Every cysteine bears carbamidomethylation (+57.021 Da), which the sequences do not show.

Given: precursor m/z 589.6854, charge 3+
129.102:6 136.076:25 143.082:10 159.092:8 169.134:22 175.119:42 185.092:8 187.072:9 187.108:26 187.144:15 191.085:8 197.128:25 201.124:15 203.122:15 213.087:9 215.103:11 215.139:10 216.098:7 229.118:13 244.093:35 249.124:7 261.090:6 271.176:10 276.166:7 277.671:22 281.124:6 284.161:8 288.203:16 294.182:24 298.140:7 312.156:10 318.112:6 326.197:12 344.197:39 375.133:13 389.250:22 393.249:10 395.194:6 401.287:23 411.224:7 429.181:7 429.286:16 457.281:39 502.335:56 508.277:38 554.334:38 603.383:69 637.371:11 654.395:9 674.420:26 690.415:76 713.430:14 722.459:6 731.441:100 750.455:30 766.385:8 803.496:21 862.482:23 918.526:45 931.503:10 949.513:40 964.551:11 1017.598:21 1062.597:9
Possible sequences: {"PVFIPPVVDLSTLITR": "99%"}
Chemical formula: C84H139N19O22
Bond coverage: 13 of 15
Measured neutral mass: 1766.034 Da
Labelled peaks:
ion	m/z
a2	169.134
y1	175.119
int. VD-28	187.108
int. TL-28	187.144
b2	197.128
int. LS	201.124
int. VD	215.103
int. TL	215.139
int. DL	229.118
y2	276.166
int. PPV	294.182
b3	344.197
y3	389.250
y7-18^2	393.249
int. PVVD	411.224
a4	429.286
b4	457.281
y4	502.335
int. PPVVD	508.277
b5	554.334
y5	603.383
y6	690.415
a7	722.459
b7	750.455
y7	803.496
y8	918.526
b9	964.551
y9	1017.598

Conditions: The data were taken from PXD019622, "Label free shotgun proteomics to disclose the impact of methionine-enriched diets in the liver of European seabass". Taxon: Dicentrarchus labrax. Experimental condition: material: liver; time: 85 days of feeding. The protein sample was treated with trypsin for digestion. Mass spectrometer: Q Exactive.